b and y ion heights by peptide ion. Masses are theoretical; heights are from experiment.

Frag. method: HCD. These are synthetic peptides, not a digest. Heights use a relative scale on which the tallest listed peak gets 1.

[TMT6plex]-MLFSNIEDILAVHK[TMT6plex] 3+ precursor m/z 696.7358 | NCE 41
257.1710 0.55 y2^2+
306.7052 0.08 y3^2+
342.2237 0.05 y4^2+
361.2107 0.21 b1
376.2757 0.87 y1
398.7657 0.03 y5^2+
474.2948 0.40 b2
513.3347 1.00 y2
612.4031 0.33 y3
621.3632 0.45 b3
683.4402 0.40 y4
708.3952 0.28 b4
796.5242 0.17 y5
822.4381 0.98 b5
909.6083 0.03 y6
935.5222 0.16 b6
1024.6353 0.03 y7
1064.5648 0.08 b7
1153.6779 0.02 y8
1179.5917 0.64 b8
1292.6758 0.06 b9
1405.7599 0.02 b10

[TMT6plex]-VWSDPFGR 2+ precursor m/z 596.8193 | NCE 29
175.1190 0.02 y1
329.2386 0.07 b1
476.2616 1.00 y4
515.3179 0.01 b2
717.3769 0.75 b4
864.3999 0.04 y7
961.4981 0.01 b6

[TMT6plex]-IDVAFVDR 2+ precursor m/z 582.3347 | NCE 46
175.1190 1.00 y1
290.1459 0.07 y2
304.1635 0.04 y5^2+
343.2543 0.15 b1
389.2143 0.05 y3
458.2812 0.71 b2
536.2827 0.03 y4
557.3496 0.36 b3
607.3198 0.06 y5
628.3867 0.43 b4
706.3882 0.24 y6
775.4551 0.09 b5
821.4152 0.06 y7

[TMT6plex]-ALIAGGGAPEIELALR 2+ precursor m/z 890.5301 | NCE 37
175.1190 0.32 y1
288.2030 0.04 y2
301.2073 0.78 b1
359.2401 0.05 y3
414.2914 1.00 b2
472.3242 0.24 y4
527.3754 0.55 b3
598.4125 0.26 b4
601.3668 0.04 y5
655.4340 0.09 b5
712.4555 0.06 b6
714.4509 0.15 y6
769.4769 0.15 b7
840.5141 0.37 b8
843.4935 0.01 y7
940.5462 0.13 y8
1011.5833 0.03 y9
1066.6094 0.10 b10
1068.6047 0.05 y10
1125.6262 0.07 y11
1179.6935 0.02 b11
1182.6477 0.27 y12
1253.6848 0.41 y13
1308.7361 0.05 b12
1366.7689 0.20 y14
1421.8202 0.02 b13
1479.8529 0.12 y15
1492.8573 0.01 b14
1605.9413 0.02 b15

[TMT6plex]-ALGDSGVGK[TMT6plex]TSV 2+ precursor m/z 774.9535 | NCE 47
205.1183 0.01 y2
301.2073 1.00 b1
414.2914 0.23 b2
471.3128 0.10 b3
586.3398 0.41 b4
622.3741 0.02 b9^2+
663.4238 0.04 y4
673.3718 0.10 b5
720.4453 0.11 y5
730.3933 0.20 b6
819.5137 0.02 y6
829.4617 0.06 b7
876.5352 0.02 y7
886.4832 0.04 b8
963.5672 0.04 y8
1135.6156 0.01 y10

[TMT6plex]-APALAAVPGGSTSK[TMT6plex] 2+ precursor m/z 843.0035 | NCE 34
301.2073 0.52 b1
376.2757 0.08 y1
398.2601 0.03 b2
431.7452 0.03 y7^2+
463.3078 0.07 y2
469.2972 0.12 b3
564.3555 0.04 y3
582.3813 0.17 b4
651.3875 0.02 y4
653.4184 0.20 b5
692.9035 0.02 y13^2+
708.4089 0.04 y5
724.4555 0.37 b6
765.4304 0.05 y6
823.5239 0.36 b7
862.4832 1.00 y7
961.5516 0.09 y8
1032.5887 0.07 y9
1103.6259 0.06 y10
1216.7098 0.02 y11
1384.7998 0.08 y13

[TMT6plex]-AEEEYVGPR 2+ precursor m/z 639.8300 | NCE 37
175.1190 0.22 y1
272.1717 0.13 y2
301.2073 0.35 b1
329.1932 0.21 y3
428.2616 0.11 y4
430.2499 0.29 b2
559.2925 0.30 b3
591.3250 0.44 y5
688.3351 1.00 b4
720.3675 0.26 y6
849.4101 0.25 y7
851.3984 0.88 b5
950.4669 0.35 b6
978.4527 0.22 y8
1007.4883 0.30 b7

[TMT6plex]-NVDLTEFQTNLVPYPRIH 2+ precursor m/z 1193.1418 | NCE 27
156.0768 0.03 y1
344.2131 0.10 b1
443.2816 0.16 b2
522.3147 0.21 y4
558.3085 0.60 b3
671.3926 0.19 b4
685.3780 0.04 y5
772.4402 0.10 b5
782.4308 1.00 y6
881.4992 0.15 y7
901.4828 0.21 b6
994.5833 0.04 y8
1021.5389 0.02 y17^2+
1048.5513 0.10 b7
1059.0651 0.09 b16^2+
1108.6262 0.04 y9
1115.6071 0.37 b17^2+
1176.6099 0.08 b8
1209.6738 0.08 y10
1277.6575 0.05 b9
1337.7324 0.05 y11
1484.8009 0.08 y12
1504.7845 0.09 b11
1603.8529 0.29 b12
1613.8435 0.04 y13
1714.8911 0.05 y14
1827.9752 0.09 y15

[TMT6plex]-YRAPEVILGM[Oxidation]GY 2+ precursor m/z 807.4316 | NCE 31
182.0812 0.08 y1
239.1026 0.15 y2
386.1380 0.13 y3
393.2336 0.04 b1
443.1595 0.10 y4
473.2714 0.17 b6^2+
529.8134 0.63 b7^2+
549.3347 0.06 b2
556.2436 0.09 y5
586.3555 0.56 b8^2+
614.8662 1.00 b9^2+
620.3718 0.07 b3
669.3276 0.03 y6
688.3839 0.53 b10^2+
716.8947 0.41 b11^2+
768.3961 0.03 y7
846.4671 0.23 b5
945.5355 0.37 b6
1058.6196 0.60 b7
1171.7036 0.52 b8
1228.7251 0.37 b9
1375.7605 0.03 b10

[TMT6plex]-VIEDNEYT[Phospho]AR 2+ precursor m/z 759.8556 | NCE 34
175.1190 0.71 y1
246.1561 0.90 y2
329.2386 1.00 b1
427.1701 0.02 y3
442.3227 0.35 b2
571.3653 0.24 b3
686.3922 0.96 b4
800.4351 0.21 b5
833.3189 0.05 y6
929.4777 0.48 b6

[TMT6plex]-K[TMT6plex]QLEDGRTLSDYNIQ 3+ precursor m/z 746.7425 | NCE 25
147.0764 0.90 y1
260.1605 0.41 y2
294.2177 0.04 b1^2+
358.2470 0.04 b2^2+
374.2034 0.04 y3
414.7890 0.06 b3^2+
479.3103 0.08 b4^2+
536.8238 0.51 b5^2+
643.3851 0.04 b7^2+
750.4509 0.06 b9^2+
793.9670 0.04 b10^2+
851.4804 0.20 b11^2+
933.0121 0.12 b12^2+
990.0336 1.00 b13^2+
1046.5756 0.53 b14^2+
1072.6403 0.02 b5
1166.5801 0.08 y10

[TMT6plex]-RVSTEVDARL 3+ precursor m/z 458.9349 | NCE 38
132.1019 0.06 y1
193.6393 0.07 b1^2+
243.1735 0.01 b2^2+
286.6895 0.03 b3^2+
288.2030 0.02 y2
337.2133 0.02 b4^2+
359.2401 0.50 y3
386.2713 0.03 b1
401.7346 0.26 b5^2+
451.2689 0.09 b6^2+
474.2671 0.12 y4
508.7823 1.00 b7^2+
544.3009 0.07 b8^2+
573.3355 0.09 y5
702.3781 0.07 y6
802.4620 0.04 b5
803.4258 0.04 y7
890.4578 0.02 y8
989.5262 0.01 y9
1016.5574 0.01 b7

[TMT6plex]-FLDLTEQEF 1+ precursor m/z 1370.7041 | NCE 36
166.0863 0.01 y1
377.2386 0.31 b1
490.3227 0.14 b2
605.3496 1.00 b3
718.4337 0.19 b4
819.4814 0.14 b5
948.5240 0.11 b6
1076.5825 0.05 b7
1205.6251 0.02 b8

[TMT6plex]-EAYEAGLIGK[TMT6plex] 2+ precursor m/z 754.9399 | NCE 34
359.2128 0.65 b1
376.2757 0.28 y1
430.2499 0.58 b2
433.2972 1.00 y2
546.3813 0.50 y3
593.3132 0.43 b3
659.4653 0.16 y4
716.4868 0.49 y5
722.3558 0.72 b4
787.5239 0.52 y6
793.3929 0.36 b5
850.4144 0.44 b6
916.5665 0.29 y7
963.4985 0.50 b7
1076.5825 0.30 b8
1079.6299 0.22 y8
1133.6040 0.07 b9
1150.6670 0.27 y9